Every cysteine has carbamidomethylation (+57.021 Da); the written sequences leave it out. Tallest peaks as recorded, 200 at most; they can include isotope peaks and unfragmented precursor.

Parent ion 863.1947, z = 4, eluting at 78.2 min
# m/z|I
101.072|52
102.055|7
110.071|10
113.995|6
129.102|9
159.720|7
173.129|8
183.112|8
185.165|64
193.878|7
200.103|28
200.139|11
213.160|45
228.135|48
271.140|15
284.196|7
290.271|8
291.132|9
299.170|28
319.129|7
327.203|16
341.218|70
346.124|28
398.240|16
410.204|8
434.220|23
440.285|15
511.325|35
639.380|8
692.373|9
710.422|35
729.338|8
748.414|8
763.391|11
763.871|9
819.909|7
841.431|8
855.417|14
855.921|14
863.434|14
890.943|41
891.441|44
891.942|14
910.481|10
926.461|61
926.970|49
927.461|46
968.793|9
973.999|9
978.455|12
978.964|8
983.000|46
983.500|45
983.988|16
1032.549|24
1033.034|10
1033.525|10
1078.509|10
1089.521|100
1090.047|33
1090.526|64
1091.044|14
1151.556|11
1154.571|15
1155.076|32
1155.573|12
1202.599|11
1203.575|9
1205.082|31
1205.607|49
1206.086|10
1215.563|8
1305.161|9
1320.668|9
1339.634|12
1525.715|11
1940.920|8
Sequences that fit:
  IVQVAQAMSLTEDVLAAALADHLPEDKWSAEK - 99%
Theoretical neutral mass: 3448.7548 Da
Error: -1.5 ppm
Bond coverage: 22 of 31
Protein: GPI-anchor transamidase component PIGS (PIGS, Q96S52)
Position in protein: 186-217
Neutral mass: 3448.750 Da
Order not fixed by the main ion series: I1-V2, A20-D21, P24-W28, S29-K32
Marked peaks: 101.072: immonium Q, 102.055: immonium E, 110.071: immonium H, 129.102: y1-H2O, 185.165: a2, 200.103: int(AQ), 200.139: int(VQ-CO), 213.160: b2, 228.135: int(VQ), 271.140: int(AQA), 284.196: int(VLA), 299.170: int(QVA), 327.203: int(VQV), 341.218: b3, 346.124: int(TED), 398.240: int(VQVA), 434.220: y4, 440.285: b4, 511.325: b5, 639.380: b6, 710.422: b7, 819.909: y14++, 841.431: y23+++, 855.417: y15++, 855.921: y15++ M+1, 890.943: y16++, 891.441: y16++ M+1, 891.942: y16++ M+2, 910.481: b9-H2O, 926.461: y17++, 926.970: y17++ M+1, 973.999: y18-H2O++, 983.000: y18++, 983.500: y18++ M+1, 1032.549: y19++, 1089.521: y9, 1090.047: y20++, 1090.526: y9 M+1, 1154.571: y21++, 1155.076: y21++ M+1, 1155.573: y21++ M+2, 1202.599: y10, 1205.082: y22++, 1305.161: y24++, 1339.634: y11, 1525.715: y13

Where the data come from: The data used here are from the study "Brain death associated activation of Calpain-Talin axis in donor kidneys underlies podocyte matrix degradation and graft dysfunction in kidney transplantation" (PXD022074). Material from Homo sapiens was analysed. Experimental condition: run type: fraction series; material: kidney cortex biopsy, pooled; fraction: gel slice 11. Protease for the digest: trypsin. The spectra were recorded on Q Exactive HF.